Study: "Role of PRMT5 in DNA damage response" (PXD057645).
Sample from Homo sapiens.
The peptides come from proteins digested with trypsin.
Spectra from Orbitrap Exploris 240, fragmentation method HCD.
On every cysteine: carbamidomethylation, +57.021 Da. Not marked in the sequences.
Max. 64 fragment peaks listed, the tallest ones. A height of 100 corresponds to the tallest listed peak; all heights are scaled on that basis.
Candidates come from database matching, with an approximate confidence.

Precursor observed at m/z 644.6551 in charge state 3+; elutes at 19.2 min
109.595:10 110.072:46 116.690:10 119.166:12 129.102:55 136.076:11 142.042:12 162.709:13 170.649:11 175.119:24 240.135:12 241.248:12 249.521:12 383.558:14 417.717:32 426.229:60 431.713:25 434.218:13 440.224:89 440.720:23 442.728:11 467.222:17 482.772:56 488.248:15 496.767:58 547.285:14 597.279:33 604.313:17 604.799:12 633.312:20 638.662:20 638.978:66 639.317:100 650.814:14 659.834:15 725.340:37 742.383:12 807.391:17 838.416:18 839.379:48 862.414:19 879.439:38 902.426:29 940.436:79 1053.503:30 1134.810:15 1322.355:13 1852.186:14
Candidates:
* KEERQAHLTNQYMQR, confident, 99%
PTMs: none | Elemental formula: C80H130N28O26S | Bond coverage: 9 of 14 | Protein match: Polyadenylate-binding protein 1 (PABPC1, P11940) | Measured neutral mass: 1930.943 Da | Order not fixed by the main ion series: E2-A6, M13-Q14
Fragment assignments: y1 at 175.119 | y3 at 434.218 | y4 at 597.279 | y5 at 725.340 | y6 at 839.379 | y7 at 940.436 | y8 at 1053.503 | y14 2+ at 902.426 | b6 at 742.383 | b7 at 879.439 | b7 2+ at 440.224 | b8 2+ at 496.767 | b9 2+ at 547.285 | b10 2+ at 604.313 | b2-H2O at 240.135 | b7-NH3 at 862.414 | b7-NH3 2+ at 431.713 | b8-NH3 2+ at 488.248 | b11-NH3 2+ at 659.834 | p-NH3 3+ at 638.978 | Imm-H at 110.072 | Imm-Y at 136.076 | p-NH3 3+ M+1 at 639.317